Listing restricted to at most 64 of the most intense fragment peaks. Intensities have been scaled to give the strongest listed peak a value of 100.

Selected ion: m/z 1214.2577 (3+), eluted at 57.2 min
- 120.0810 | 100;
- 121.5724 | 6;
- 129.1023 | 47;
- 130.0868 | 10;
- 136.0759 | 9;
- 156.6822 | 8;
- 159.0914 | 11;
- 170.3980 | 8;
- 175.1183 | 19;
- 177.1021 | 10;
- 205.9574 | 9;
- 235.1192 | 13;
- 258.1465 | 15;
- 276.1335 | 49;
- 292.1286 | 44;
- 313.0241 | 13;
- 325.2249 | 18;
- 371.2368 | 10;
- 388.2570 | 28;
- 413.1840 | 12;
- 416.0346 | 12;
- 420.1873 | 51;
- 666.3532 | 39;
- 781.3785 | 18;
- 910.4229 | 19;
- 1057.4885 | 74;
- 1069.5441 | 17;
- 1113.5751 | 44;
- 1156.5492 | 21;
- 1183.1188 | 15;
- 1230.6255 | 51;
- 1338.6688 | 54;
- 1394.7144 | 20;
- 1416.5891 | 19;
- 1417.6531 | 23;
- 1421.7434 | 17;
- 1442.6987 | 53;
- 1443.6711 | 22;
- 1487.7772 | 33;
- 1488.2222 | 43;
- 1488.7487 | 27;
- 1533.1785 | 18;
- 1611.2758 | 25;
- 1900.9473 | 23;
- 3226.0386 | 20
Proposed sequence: SGFQMDWLSEPHPVKPTFIGTQ(deam)VFEDYDLQK [65%]; alternatively SGFQMDWLSEPHPVKPTFIGTQVFEDYDLQK via the M+1 peak [20%]
Deamidation and a 13C precursor both add about 1 Da.
Organism: Homo sapiens
Peak identities (best match):
- 120.0810 | 100 Imm-F;
- 121.5724 | 6 ?;
- 129.1023 | 47 y1-H2O;
- 130.0868 | 10 y1-NH3;
- 136.0759 | 9 Imm-Y;
- 156.6822 | 8 ?;
- 159.0914 | 11 Imm-W;
- 170.3980 | 8 ?;
- 175.1183 | 19 ?;
- 177.1021 | 10 ?;
- 205.9574 | 9 ?;
- 235.1192 | 13 int(PH);
- 258.1465 | 15 y2-NH3;
- 276.1335 | 49 int(FQ);
- 292.1286 | 44 b3;
- 313.0241 | 13 ?;
- 325.2249 | 18 int(PVK);
- 371.2368 | 10 ?;
- 388.2570 | 28 y3;
- 413.1840 | 12 ?;
- 416.0346 | 12 ?;
- 420.1873 | 51 b4;
- 666.3532 | 39 y5;
- 781.3785 | 18 y6;
- 910.4229 | 19 y7;
- 1057.4885 | 74 y8;
- 1069.5441 | 17 ?;
- 1113.5751 | 44 y19²⁺;
- 1156.5492 | 21 y9;
- 1183.1188 | 15 ?;
- 1230.6255 | 51 y21²⁺;
- 1338.6688 | 54 y23²⁺;
- 1394.7144 | 20 ?;
- 1416.5891 | 19 ?;
- 1417.6531 | 23 ?;
- 1421.7434 | 17 ?;
- 1442.6987 | 53 ?;
- 1443.6711 | 22 y12;
- 1487.7772 | 33 ?;
- 1488.2222 | 43 b26²⁺;
- 1488.7487 | 27 ?;
- 1533.1785 | 18 ?;
- 1611.2758 | 25 y27²⁺;
- 1900.9473 | 23 ?;
- 3226.0386 | 20 ?

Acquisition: Sample source (organism): Homo sapiens. The peptides come from proteins digested with trypsin. Fragmentation by HCD.